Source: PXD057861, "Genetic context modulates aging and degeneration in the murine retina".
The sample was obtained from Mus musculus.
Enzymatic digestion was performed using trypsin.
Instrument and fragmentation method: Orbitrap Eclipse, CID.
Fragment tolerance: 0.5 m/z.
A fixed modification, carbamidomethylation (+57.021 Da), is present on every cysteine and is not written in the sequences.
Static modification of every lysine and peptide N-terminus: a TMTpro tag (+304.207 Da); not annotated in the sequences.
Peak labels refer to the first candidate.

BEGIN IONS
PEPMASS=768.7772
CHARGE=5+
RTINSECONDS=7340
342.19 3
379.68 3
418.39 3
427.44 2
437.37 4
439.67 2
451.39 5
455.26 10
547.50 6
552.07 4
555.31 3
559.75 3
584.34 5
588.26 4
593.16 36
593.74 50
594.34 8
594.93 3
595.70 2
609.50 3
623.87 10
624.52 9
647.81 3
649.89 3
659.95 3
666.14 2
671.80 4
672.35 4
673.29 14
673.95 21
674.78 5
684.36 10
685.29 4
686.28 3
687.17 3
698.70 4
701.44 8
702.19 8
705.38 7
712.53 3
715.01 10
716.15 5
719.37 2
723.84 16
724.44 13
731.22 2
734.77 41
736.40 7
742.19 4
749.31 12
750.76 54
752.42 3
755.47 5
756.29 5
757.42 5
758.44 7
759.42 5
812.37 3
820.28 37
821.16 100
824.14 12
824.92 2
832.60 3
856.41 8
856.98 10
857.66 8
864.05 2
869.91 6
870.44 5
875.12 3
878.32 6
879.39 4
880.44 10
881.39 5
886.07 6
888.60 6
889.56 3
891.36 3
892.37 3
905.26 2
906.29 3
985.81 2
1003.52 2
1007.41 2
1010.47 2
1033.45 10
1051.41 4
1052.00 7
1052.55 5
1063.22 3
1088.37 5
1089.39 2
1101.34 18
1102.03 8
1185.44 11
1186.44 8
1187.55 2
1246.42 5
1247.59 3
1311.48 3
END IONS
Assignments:
749.31  y7
878.32  y8 +E
1185.44  y11 +PPL
593.74  y11(2+)
820.28  y15(2+)
1033.45  y20(2+)
418.39  b1 +L
588.26  b3 +GL
758.44  b5 +GI
623.87  b9(2+)
673.29  b10(2+) +V
723.84  b11(2+) +T
824.14  b13(2+) +AE
1101.34  b19(2+)
1186.44  y11 iso1
Assignment: LGLGIDEDEVTAEEPSAAVPDEIPPLEGDEDASR (highly likely, 90%)
Error: +1.3 ppm
Share of listed intensity explained: 26%
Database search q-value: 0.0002
Organism: Mus musculus
Precursor neutral mass: 3838.850 Da